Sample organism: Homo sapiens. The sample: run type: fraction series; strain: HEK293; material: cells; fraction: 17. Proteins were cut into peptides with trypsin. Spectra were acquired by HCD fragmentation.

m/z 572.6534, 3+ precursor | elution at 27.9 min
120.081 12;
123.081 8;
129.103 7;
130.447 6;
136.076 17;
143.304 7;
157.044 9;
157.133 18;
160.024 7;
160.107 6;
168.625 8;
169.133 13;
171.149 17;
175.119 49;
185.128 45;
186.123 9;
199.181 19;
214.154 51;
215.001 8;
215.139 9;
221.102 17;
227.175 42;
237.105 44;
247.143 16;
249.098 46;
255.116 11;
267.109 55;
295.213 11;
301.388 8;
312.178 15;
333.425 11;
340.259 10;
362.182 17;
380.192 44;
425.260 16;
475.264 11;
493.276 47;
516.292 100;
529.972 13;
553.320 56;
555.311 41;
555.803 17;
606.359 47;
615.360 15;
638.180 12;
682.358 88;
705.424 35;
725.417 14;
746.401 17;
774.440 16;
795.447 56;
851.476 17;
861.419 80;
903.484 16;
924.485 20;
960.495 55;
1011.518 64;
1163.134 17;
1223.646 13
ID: EHLILVSQ(+0.98)LEQLHR 0.99
Explained intensity: 52% | Cleavages seen: 12 of 13 | Species: Homo sapiens | Neutral mass: 1714.938 Da | Stretches of unproven order: E1-H2
Labelled peaks: y5 at 682.358, y8 at 1011.518, y4 at 553.320, y6 at 795.447, b2 at 267.109, y1 at 175.119, b5 at 606.359, b4 at 493.276, b2-H2O at 249.098, b3 at 380.192, internal-LI at 227.175, b6 at 705.424, y7 at 924.485, internal-LI-CO at 199.181, b3-H2O at 362.182, y9++ at 555.803, b7-H2O at 774.440, y3 at 425.260, b4++ at 247.143, b8-H2O at 903.484, y2 at 312.178, y12++ at 725.417, b4-H2O at 475.264, internal-LIL at 340.259